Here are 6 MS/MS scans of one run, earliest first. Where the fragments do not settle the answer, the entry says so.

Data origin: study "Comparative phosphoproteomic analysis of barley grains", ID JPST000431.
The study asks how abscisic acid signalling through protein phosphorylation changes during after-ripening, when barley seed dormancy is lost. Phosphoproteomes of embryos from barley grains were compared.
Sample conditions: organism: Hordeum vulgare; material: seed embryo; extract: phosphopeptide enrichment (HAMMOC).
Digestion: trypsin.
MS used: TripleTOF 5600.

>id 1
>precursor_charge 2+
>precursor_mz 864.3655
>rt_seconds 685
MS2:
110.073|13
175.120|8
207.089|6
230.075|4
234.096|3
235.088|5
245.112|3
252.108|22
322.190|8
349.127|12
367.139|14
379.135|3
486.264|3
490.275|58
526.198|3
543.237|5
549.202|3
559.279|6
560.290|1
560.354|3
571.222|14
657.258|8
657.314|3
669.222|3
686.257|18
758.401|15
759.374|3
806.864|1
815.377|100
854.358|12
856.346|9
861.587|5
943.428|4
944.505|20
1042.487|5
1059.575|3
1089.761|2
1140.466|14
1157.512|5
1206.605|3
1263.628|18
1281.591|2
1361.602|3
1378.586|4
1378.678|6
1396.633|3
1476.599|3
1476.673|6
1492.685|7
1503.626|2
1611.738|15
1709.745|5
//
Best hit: HNDGFDSVAQS(ph)PAFR [98%]
Modifications: phosphorylation on S11 | Molecular formula: C71H103N22O27P | Calculated monoisotopic mass: 1726.7101 Da | Neutral mass: 1726.716 Da
Peak assignments:
ion	m/z
imm. H	110.073
y1	175.120
b2-H2O	234.096
b2-NH3	235.088
b2	252.108
y2	322.190
b3-H2O	349.127
b3	367.139
y4	490.275
a5	543.237
b5	571.222
b6-NH3	669.222
b6	686.257
y7-H3PO4	758.401
precursor-H3PO4++	815.377
b8-H2O	854.358
y9-H3PO4	944.505
y9	1042.487
b11-H3PO4	1140.466
y10	1157.512
y11-H3PO4	1206.605
y12-H3PO4	1263.628
y12	1361.602
y13	1476.599
y14-H3PO4	1492.685

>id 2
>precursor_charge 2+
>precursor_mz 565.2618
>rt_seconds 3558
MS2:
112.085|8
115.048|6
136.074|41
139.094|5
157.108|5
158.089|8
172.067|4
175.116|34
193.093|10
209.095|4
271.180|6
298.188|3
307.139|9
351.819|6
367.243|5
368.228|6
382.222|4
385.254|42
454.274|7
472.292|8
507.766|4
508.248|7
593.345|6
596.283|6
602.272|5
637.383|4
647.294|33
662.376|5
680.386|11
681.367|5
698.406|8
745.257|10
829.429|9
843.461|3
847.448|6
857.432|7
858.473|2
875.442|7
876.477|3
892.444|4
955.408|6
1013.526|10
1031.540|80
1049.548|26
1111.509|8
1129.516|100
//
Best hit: GGGYSRS(ph)PLR [85%]; else GGGYS(ph)RSPLR [5%]
Modifications: phosphorylation on S7 | Molecular formula: C44H73N16O17P | Calculated monoisotopic mass: 1128.5077 Da | Neutral mass: 1128.509 Da
Peak assignments, assuming the first:
ion	m/z
imm. R-NH3	112.085
b2	115.048
imm. Y	136.074
y1-H2O	157.108
y1-NH3	158.089
b3	172.067
y1	175.116
y2-NH3	271.180
y3-H2O	367.243
y3-NH3	368.228
y3	385.254
y4-H3PO4	454.274
y8++	508.248
b7-H3PO4	647.294
b7	745.257
b9-H3PO4	857.432
b9	955.408

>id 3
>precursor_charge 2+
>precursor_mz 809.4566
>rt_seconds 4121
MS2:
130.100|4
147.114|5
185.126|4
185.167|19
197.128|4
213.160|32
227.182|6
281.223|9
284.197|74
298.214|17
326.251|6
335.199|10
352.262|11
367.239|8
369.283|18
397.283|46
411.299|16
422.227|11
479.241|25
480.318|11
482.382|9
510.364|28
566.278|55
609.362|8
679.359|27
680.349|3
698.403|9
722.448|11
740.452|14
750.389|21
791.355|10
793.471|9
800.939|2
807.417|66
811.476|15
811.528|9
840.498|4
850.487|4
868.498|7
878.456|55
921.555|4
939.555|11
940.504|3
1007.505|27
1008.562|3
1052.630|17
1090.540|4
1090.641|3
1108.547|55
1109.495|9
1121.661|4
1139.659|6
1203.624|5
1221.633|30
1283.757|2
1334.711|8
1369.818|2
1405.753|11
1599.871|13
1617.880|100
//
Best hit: LVALLTEAGAISGSTSK [99%]
Modifications: none | Molecular formula: C70H124N18O25 | Calculated monoisotopic mass: 1616.8985 Da | Neutral mass: 1616.899 Da
Peak assignments:
ion	m/z
y1	147.114
int AL	185.126
a2	185.167
b2	213.160
b3	284.197
int ALL	298.214
a4	369.283
b4	397.283
y4	422.227
y5	479.241
b5	510.364
y6	566.278
y7	679.359
b7-H2O	722.448
b7	740.452
y8	750.389
b8-H2O	793.471
precursor-NH3++	800.939
y9	807.417
b9-H2O	850.487
b9	868.498
y10	878.456
b10-H2O	921.555
b10	939.555
y11	1007.505
b11	1052.630
y12-H2O	1090.540
y12	1108.547
b12-H2O	1121.661
b12	1139.659
y13-H2O	1203.624
y13	1221.633
y14	1334.711
y15	1405.753

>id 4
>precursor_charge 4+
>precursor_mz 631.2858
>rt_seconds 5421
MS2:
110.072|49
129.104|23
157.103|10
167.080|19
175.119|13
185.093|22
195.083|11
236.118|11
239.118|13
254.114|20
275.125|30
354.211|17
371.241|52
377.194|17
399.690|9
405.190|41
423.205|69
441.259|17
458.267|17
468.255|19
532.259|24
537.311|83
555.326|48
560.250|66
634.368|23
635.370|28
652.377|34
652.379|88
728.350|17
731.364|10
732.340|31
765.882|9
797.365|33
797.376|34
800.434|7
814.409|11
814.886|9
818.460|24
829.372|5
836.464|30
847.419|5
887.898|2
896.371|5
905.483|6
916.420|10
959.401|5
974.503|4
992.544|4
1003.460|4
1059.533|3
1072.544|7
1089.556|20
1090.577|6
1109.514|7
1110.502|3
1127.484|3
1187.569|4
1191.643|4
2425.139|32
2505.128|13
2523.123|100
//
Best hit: (ac)-AATHHPAS(ph)PTGGKPSSPS(ph)PPSPVR [55%]; else (ac)-AATHHPAS(ph)PTGGKPSS(ph)PSPPSPVR [40%]
Neutral mass: 2521.114 Da
Peak assignments, assuming the first:
ion	m/z
imm. H	110.072
b2-H2O	167.080
y1	175.119
b2	185.093
int HH	275.125
y3-NH3	354.211
y3	371.241
b4-H2O	405.190
b4	423.205
y4	458.267
y5-H2O	537.311
y5	555.326
b5	560.250
y6-H2O	634.368
y6	652.377
b7	728.350
y15++	765.882
b8-H3PO4	797.365
y16++	814.409
y8-H3PO4	818.460
y9-H3PO4	905.483
y8	916.420
y9	1003.460
y11-H3PO4	1089.556
b12-H3PO4	1109.514
y21-NH3++	1110.502
y11	1187.569

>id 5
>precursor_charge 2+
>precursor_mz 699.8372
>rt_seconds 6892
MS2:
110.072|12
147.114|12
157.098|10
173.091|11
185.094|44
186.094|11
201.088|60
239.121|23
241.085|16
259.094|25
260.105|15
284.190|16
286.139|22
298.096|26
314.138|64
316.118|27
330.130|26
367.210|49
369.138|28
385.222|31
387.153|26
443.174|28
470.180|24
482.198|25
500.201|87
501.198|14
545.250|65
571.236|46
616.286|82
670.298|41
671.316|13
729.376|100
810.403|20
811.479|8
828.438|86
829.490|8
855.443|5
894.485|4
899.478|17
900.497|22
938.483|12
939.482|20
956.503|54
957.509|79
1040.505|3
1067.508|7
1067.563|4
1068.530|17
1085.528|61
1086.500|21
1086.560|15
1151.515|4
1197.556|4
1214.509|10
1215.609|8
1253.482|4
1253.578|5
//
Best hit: (ac)-AAEEGAVIAC(cam)HTK [99%]
Modifications: acetylation on the N-terminus and carbamidomethylation on C10 | Molecular formula: C58H95N17O21S | Calculated monoisotopic mass: 1397.6609 Da | Neutral mass: 1397.660 Da
Peak assignments:
ion	m/z
imm. H	110.072
y1	147.114
a2	157.098
int AE-CO	173.091
b2	185.094
int AE	201.088
int EE	259.094
a3	286.139
int C(cam)H	298.096
b3	314.138
int AEE	330.130
y3-H2O	367.210
y3	385.222
int AEEG	387.153
b4	443.174
int AC(cam)HT	470.180
b5	500.201
y4	545.250
b6	571.236
y5	616.286
b7	670.298
y6	729.376
y7	828.438
y8	899.478
y9-H2O	938.483
y9-NH3	939.482
y9	956.503
y10-NH3	1068.530
y10	1085.528
b11	1151.515
y11-NH3	1197.556

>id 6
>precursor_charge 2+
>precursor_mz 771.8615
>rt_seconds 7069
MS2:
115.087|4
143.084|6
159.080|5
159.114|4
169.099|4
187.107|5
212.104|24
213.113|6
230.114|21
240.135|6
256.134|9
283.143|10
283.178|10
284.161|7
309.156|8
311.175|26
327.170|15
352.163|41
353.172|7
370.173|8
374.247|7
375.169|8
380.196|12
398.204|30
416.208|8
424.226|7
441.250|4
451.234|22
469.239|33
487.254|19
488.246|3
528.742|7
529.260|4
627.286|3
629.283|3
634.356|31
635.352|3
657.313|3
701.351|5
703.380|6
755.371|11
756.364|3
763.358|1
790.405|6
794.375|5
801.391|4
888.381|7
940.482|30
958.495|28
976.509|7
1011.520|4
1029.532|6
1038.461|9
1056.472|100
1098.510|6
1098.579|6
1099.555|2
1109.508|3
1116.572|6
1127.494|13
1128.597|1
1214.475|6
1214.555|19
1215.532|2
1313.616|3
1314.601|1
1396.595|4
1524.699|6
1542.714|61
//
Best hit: AASVSAPASS(ph)PYNLK [95%]; else AASVSAPAS(ph)SPYNLK [5%]
Modifications: phosphorylation on S10 | Molecular formula: C64H104N17O25P | Calculated monoisotopic mass: 1541.7127 Da | Neutral mass: 1541.708 Da
Peak assignments, assuming the first:
ion	m/z
a2	115.087
b2	143.084
int SV-CO	159.114
int AP	169.099
int SV	187.107
b3-H2O	212.104
b3	230.114
int APA	240.135
b4-H2O	311.175
y3	374.247
int PYN	375.169
b5-H2O	398.204
b5	416.208
b6-H2O	469.239
b6	487.254
y9++	528.742
y5	634.356
y12++	657.313
y6-H3PO4	703.380
precursor-NH3++	763.358
y7-H3PO4	790.405
y7	888.381
y9-H3PO4	958.495
y10-H3PO4	1029.532
y9-H2O	1038.461
y9	1056.472
y10-H2O	1109.508
y11-H3PO4	1116.572
y10	1127.494
y11	1214.555
y12	1313.616
b14	1396.595
precursor	1542.714